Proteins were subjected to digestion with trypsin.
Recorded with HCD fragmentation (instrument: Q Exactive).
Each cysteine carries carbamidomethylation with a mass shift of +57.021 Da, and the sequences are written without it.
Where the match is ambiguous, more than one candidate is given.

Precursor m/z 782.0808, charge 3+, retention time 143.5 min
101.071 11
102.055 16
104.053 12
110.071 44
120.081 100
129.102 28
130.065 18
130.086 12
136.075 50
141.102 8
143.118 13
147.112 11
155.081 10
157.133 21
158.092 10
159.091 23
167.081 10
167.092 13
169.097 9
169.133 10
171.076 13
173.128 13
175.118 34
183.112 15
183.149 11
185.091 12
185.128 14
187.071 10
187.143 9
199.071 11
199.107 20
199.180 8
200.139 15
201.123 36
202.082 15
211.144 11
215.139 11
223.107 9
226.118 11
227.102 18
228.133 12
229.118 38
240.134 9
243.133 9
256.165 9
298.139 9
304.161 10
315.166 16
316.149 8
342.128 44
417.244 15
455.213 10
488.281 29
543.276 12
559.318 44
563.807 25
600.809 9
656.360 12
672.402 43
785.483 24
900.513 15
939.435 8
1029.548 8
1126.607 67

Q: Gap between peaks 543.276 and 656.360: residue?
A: Observed difference: 113.084. Matching residue: leucine or isoleucine (L/I). Residue mass: 113.084.

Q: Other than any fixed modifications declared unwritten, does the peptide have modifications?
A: No.

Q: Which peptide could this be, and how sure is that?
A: IDISNLSTATTTPEDILAALER, 0.98

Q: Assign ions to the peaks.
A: 1126.61: y10; 559.32: y5; 342.13: internal PED; 672.40: y6; 229.12: b2; 201.12: a2; 175.12: y1; 488.28: y4; 563.81: y10^2+; 785.48: y7; 102.06: E immonium; 315.17: internal ISN; 900.51: y8; 417.24: y3; 656.36: b6; 543.28: b5; 304.16: y2; 158.09: y1-NH3; 455.21: internal PEDI; 298.14: internal DIS-H2O; 256.17: internal LAA; 1029.55: y9; 316.15: internal DIS

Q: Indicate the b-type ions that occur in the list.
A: b2, b5 and b6.

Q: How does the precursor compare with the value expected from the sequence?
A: The computed m/z is 782.0796; the error is therefore +1.5 ppm.